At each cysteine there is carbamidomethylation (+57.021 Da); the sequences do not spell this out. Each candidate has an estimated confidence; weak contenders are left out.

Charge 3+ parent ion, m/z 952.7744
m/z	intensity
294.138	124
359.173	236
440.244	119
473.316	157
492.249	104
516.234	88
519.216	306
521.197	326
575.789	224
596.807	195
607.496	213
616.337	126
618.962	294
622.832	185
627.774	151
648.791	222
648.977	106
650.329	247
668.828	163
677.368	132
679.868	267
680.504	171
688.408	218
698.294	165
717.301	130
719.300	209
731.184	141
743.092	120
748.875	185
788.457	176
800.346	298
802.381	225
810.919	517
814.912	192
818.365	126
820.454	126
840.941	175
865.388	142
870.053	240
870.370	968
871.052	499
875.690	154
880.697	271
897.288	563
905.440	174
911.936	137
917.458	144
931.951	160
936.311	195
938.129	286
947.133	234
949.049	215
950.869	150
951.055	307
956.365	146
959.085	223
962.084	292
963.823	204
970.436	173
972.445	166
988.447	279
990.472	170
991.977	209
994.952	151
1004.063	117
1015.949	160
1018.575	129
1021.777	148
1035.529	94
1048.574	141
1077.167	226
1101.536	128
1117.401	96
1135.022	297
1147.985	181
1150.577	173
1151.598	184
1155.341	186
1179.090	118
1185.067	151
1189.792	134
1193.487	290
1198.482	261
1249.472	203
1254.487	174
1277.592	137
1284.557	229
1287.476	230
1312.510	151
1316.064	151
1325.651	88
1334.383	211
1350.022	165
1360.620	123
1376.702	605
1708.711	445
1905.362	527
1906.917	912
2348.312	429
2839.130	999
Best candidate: NLMCPTTGISYQNPEPNLFSFNSPK
Est. probability: 85%
Other possibilities: something else (prob. 15%)
PTMs: only the fixed ones | Monoisotopic mass: 2855.3259 Da | Mass error: -8.6 ppm | Matched intensity: 10% | Taxon: Flavobacterium johnsoniae | Neutral mass: 2855.301 Da
What each peak is: 359.17 = b3, 575.79 = y10 2+, 717.30 = b6, 800.35 = b7-H2O, 818.37 = b7, 970.44 = b9-H2O, 988.45 = b9, 1035.53 = y9-H2O, 1150.58 = y10, 1376.70 = y12

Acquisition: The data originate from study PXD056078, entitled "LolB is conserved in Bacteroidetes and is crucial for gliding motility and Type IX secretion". The sample is from Flavobacterium johnsoniae. The digest was prepared with trypsin. Source instrument: timsTOF Pro.